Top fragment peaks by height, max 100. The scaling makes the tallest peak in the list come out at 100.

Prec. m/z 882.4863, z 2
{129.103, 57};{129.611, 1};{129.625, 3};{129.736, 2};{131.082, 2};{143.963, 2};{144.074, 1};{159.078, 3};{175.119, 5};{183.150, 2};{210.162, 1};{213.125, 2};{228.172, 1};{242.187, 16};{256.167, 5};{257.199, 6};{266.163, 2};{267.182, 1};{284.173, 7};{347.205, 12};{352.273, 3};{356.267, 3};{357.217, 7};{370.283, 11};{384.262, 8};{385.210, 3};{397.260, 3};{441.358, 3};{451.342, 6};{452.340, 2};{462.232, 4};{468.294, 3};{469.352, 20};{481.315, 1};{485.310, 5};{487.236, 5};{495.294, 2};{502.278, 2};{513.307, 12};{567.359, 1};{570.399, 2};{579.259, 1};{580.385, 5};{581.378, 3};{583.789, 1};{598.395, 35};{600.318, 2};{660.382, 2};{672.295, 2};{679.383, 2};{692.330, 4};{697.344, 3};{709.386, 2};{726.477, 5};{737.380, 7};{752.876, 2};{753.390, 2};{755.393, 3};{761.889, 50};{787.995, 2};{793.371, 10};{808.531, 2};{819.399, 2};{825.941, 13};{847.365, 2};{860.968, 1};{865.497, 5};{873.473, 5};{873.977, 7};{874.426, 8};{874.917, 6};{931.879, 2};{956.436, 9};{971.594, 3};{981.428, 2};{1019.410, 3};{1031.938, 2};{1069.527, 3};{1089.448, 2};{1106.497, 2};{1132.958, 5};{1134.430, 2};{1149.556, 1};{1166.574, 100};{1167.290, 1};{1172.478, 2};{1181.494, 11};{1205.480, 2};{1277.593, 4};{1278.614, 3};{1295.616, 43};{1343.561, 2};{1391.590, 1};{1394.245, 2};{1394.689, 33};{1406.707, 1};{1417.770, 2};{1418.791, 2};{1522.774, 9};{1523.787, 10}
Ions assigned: y1 at 175.119, y3 at 347.205, y4 at 462.232, y6 at 692.330, y7 at 793.371, y8 at 956.436, y9 at 1069.527, y10 at 1166.574, y10²⁺ at 583.789, y11 at 1295.616, y12 at 1394.689, y13 at 1522.774, y13²⁺ at 761.889, y14²⁺ at 825.941, b2 at 242.187, b3 at 370.283, b4 at 469.352, b5 at 598.395, b7 at 808.531, b8 at 971.594, b12 at 1417.770, b12²⁺ at 709.386, y10-NH3 at 1149.556, b3-H2O at 352.273, b4-H2O at 451.342, b5-H2O at 580.385, a4 at 441.358, a5 at 570.399, precursor-H2O²⁺ at 873.473, precursor-NH3²⁺ at 873.977, internal KV at 228.172, internal KK at 257.199, internal KKV at 356.267, internal KVE at 357.217, internal KKVE at 485.310, y13 isotope at 1523.787
Ranking:
1) IKKVEPLYTTEDATR, very strong, 99%
Elemental formula: C78H130N20O26
Monoisotopic mass: 1762.9465 Da
Error: +6.5 ppm
Matched intensity: 65%
Measured neutral mass: 1762.958 Da

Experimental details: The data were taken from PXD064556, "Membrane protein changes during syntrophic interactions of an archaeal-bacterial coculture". Organisms in this study: Nitratidesulfovibrio vulgaris str. Hildenborough and Methanococcus maripaludis S2. Sample details: material: whole cells; medium: CCMA medium, anaerobic, 37 °C; time: stationary phase. enzyme=trypsin. The measurements used Orbitrap Exploris 480 as the mass spectrometer and HCD for fragmentation.